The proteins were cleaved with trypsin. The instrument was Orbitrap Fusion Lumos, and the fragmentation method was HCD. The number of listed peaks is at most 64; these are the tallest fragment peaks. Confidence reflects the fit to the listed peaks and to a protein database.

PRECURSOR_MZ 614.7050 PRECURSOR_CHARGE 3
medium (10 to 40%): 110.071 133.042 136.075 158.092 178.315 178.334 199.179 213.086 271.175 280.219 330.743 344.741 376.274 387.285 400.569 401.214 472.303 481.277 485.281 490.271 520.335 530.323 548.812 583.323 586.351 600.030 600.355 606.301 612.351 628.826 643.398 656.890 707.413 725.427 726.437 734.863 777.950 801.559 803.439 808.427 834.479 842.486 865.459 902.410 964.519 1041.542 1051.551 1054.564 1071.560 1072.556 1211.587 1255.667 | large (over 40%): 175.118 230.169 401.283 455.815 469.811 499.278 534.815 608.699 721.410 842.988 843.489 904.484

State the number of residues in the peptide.
Number of residues: 11.

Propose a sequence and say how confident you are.
[TMT6plex]-K[TMT6plex]TLHTC[Carbamidomethyl]LELLR (0.99)

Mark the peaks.
110.07: imm. H | 133.04: imm. C(cam) | 158.09: y1-NH3 | 175.12: y1 | 230.17: intact tag | 271.18: y2-NH3 | 344.74: b2++ | 401.28: y3 | 469.81: b4++ | 520.34: b5++ | 530.32: y4 | 600.36: b6++ | 608.70: precursor-H2O+++ | 643.40: y5 | 656.89: b7++ | 721.41: b8++ | 777.95: b9++ | 801.56: b3 | 803.44: y6 | 834.48: b10++ | 904.48: y7 | 1041.54: y8 | 1255.67: y10

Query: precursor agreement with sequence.
The calculated m/z is 614.7060, so the error is -1.7 ppm.

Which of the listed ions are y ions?
y1, y3, y4, y5, y6, y7, y8 and y10.